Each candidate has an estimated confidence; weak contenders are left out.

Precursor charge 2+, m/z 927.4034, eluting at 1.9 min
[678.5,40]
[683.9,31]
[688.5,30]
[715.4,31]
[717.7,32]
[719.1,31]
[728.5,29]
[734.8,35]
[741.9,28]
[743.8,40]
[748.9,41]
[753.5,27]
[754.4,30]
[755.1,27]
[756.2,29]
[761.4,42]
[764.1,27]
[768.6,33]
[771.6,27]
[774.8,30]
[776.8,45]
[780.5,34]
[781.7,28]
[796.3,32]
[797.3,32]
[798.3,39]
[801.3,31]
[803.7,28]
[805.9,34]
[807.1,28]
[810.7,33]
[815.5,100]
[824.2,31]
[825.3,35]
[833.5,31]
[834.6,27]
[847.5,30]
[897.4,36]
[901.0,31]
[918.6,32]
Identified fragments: 918.6 [prec-H2O++]
Proposed peptide: SHHQDGSDNEEEVSKR
Confidence: 60%
Alternatives: something unlisted - 40%
Observed mass: 1852.792 Da

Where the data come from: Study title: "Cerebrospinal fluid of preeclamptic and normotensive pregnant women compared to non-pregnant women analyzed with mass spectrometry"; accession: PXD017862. The sample was sourced from Homo sapiens. Protease for the digest: trypsin. The data come from Orbitrap Fusion Lumos. Fragment m/z values are accurate only to about 0.5.